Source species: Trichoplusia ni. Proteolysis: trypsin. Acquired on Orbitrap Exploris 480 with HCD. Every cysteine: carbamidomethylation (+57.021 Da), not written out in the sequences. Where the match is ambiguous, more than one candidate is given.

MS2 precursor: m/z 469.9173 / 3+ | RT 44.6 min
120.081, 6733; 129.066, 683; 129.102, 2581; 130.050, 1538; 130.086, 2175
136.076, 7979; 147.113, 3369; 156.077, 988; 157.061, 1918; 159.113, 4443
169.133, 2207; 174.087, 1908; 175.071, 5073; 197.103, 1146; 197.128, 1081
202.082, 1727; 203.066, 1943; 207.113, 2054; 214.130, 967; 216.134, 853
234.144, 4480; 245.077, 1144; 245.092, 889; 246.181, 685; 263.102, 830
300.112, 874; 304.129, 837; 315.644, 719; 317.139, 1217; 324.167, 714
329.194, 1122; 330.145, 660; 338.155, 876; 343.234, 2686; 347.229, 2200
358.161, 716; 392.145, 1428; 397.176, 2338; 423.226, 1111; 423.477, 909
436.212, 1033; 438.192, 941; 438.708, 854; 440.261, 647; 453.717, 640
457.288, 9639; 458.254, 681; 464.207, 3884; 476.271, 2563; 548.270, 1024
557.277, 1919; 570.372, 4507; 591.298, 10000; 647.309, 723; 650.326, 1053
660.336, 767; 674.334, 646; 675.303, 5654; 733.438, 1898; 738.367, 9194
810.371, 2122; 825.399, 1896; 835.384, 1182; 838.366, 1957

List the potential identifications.
CRFPNYIGRPK
Assignment confidence: secure, 99%

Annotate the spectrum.
mz,ion
120.081,imm(F)
129.102,y1-H2O
130.086,y1-NH3
136.076,imm(Y)
147.113,y1
300.112,b2-NH3
317.139,b2
338.155,b5++
436.212,a3
440.261,y4-NH3
457.288,y4
464.207,b3
570.372,y5
647.309,a5
675.303,b5
733.438,y6
810.371,a6
838.366,b6

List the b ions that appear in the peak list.
b2, b3, b5 and b6.

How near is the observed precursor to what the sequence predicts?
The mass error is +4.2 ppm, as the calculated m/z is 469.9153.

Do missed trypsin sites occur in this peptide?
Number missed: 1, directly after R2.

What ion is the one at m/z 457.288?
Assignment for m/z 457.288: y4, i.e. the last 4 residues (GRPK), charge 1+.